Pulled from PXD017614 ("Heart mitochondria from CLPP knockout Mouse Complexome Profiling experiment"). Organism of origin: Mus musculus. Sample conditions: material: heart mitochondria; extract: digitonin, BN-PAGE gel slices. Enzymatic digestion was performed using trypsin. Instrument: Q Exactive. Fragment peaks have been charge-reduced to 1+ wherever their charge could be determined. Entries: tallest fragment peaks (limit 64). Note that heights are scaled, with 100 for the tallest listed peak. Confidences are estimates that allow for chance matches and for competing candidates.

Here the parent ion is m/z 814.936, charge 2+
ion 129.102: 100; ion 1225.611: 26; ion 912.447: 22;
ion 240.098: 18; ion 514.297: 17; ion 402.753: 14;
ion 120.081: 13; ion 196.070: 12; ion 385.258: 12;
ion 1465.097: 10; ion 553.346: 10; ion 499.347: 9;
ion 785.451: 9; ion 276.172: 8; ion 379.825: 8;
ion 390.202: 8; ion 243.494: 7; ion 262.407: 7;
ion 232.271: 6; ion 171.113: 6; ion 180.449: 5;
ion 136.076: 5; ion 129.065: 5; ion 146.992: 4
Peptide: KFKLEAPDADELPR
Certainty: 90%
Mods: none | Elemental formula: C73H117N19O23 | Calculated monoisotopic mass: 1627.8570 Da | Share of listed intensity explained: 29% | Backbone bonds with an ion: 5 of 13 | Measured neutral mass: 1627.857 Da
Matched peaks: 385.258 [y3], 514.297 [y4], 912.447 [y8], 1225.611 [y11], 276.172 [b2], 120.081 [imm(F)]